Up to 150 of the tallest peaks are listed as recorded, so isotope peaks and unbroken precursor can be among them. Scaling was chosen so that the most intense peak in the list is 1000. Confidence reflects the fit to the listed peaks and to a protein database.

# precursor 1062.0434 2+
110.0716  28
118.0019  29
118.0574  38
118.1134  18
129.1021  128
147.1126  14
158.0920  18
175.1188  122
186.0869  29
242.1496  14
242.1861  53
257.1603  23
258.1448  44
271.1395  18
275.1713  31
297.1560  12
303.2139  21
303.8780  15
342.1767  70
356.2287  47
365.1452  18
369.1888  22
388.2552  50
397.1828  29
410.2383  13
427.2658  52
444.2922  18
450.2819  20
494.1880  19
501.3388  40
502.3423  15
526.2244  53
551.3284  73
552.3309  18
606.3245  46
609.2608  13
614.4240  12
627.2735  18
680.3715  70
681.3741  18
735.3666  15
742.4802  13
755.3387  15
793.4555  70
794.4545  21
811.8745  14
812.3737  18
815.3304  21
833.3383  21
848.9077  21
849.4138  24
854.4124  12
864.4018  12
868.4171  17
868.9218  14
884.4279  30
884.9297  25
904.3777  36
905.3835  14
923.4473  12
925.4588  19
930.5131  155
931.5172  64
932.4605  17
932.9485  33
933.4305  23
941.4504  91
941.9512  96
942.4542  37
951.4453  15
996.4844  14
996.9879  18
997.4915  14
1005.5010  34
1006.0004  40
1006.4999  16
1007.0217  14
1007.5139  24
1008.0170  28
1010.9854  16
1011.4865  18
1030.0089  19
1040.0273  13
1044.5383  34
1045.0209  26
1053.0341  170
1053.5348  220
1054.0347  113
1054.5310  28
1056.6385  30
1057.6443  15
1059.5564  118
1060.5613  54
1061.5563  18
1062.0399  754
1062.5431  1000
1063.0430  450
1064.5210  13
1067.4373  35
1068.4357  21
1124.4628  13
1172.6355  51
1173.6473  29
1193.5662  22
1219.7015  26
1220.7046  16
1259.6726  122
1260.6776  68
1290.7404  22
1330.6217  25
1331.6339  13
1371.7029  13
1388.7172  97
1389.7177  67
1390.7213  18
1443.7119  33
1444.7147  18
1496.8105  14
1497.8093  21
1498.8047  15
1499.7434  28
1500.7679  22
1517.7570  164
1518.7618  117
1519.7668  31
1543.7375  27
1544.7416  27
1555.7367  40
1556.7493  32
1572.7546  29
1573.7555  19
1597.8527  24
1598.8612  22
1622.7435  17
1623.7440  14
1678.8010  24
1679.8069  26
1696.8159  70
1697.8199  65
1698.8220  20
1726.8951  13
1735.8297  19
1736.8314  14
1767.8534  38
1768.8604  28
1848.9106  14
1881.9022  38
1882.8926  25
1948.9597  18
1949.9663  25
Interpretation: none found
Neutral mass: 2122.072 Da

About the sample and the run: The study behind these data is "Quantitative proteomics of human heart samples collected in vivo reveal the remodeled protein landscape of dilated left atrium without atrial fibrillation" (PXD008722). Organism(s): Homo sapiens. Experimental condition: material: right atrium biopsy; clinical group: mitral valve regurgitation; fraction: 8. The protease here was trypsin. Fragmentation by HCD; spectra measured on Q Exactive.